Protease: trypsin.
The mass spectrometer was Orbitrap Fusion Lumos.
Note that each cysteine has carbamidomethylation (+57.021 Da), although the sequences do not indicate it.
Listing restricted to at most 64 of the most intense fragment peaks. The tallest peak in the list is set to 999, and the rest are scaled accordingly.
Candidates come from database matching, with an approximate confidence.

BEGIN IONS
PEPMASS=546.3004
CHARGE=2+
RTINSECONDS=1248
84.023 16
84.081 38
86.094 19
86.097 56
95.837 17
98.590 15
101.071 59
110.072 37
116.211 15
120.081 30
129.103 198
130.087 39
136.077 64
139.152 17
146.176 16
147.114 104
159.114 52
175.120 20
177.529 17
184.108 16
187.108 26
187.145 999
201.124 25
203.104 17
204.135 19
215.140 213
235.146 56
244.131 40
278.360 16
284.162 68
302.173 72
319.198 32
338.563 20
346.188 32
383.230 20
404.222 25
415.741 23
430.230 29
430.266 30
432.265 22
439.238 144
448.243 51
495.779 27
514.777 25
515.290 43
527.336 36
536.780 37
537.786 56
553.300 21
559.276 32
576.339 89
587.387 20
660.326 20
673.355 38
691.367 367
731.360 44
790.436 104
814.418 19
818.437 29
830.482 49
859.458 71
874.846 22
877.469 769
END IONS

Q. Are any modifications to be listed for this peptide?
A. Yes. Modification entry: deamidation on N5.

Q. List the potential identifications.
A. TISVN(+0.98)KETAK (very high)

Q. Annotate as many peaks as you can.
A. y1 (147.114), y3 (319.198), y4 (448.243), y5 (576.339), y6 (691.367), y6++ (346.188), y7 (790.436), y8 (877.469), y8++ (439.238), y9++ (495.779), b2 (215.140), b3 (302.173), y1-H2O (129.103), y1-NH3 (130.087), y2-NH3 (201.124), y4-H2O (430.230), y6-H2O (673.355), y8-H2O (859.458), b3-H2O (284.162), b4-H2O (383.230), a2 (187.145), precursor-NH3++ (537.786), int SV-CO (159.114), int SV (187.108), int N(+0.98)K (244.131), K-NH3 immonium (84.081), L/I immonium (86.097)